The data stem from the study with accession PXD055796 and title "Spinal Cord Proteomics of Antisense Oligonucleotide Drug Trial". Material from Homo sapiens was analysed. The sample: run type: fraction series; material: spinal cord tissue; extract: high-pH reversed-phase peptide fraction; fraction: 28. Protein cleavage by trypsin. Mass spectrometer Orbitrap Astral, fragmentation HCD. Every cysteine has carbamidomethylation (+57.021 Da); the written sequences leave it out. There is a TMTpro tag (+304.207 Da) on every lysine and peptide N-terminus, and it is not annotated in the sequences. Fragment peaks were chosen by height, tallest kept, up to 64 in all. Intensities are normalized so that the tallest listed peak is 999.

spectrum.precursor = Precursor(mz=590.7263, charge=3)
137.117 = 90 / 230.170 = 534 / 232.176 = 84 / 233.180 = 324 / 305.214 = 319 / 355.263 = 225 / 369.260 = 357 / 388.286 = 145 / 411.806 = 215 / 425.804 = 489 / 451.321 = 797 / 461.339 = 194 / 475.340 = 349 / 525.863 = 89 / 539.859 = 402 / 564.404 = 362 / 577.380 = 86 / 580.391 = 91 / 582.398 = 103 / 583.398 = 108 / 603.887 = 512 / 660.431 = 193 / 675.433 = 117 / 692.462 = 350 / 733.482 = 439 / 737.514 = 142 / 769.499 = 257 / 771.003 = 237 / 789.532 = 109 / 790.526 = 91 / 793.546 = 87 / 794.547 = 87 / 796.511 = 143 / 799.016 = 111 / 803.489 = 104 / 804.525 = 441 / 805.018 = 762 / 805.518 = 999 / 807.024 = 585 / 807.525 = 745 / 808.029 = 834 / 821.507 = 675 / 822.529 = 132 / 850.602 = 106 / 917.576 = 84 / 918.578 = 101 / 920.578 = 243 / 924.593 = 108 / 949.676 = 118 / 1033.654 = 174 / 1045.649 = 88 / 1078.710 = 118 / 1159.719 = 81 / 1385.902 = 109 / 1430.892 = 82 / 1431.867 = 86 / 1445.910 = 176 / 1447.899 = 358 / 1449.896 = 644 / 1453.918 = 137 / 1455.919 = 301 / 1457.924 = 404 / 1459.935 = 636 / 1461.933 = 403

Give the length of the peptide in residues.
7 amino acid residues.

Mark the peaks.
{"y1": 451.321, "y2": 564.404, "y3": 692.462, "y4": 821.507, "y5": 920.578, "y6": 1033.654, "b1": 737.514, "b1(2+)": 369.260, "b2": 850.602, "b2(2+)": 425.804, "b3": 949.676, "b3(2+)": 475.340, "b4": 1078.710, "b4(2+)": 539.859, "b5(2+)": 603.887, "b6(2+)": 660.431, "y3-17": 675.433, "y4-18": 803.489, "intact tag": 305.214}

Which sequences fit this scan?
KLVEQLK, 99%

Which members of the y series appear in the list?
y1, y2, y3, y4, y5 and y6.

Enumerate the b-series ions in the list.
b1, b2, b3, b4, b5 and b6.

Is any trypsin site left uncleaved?
No cut occurred after K1, so the count is 1.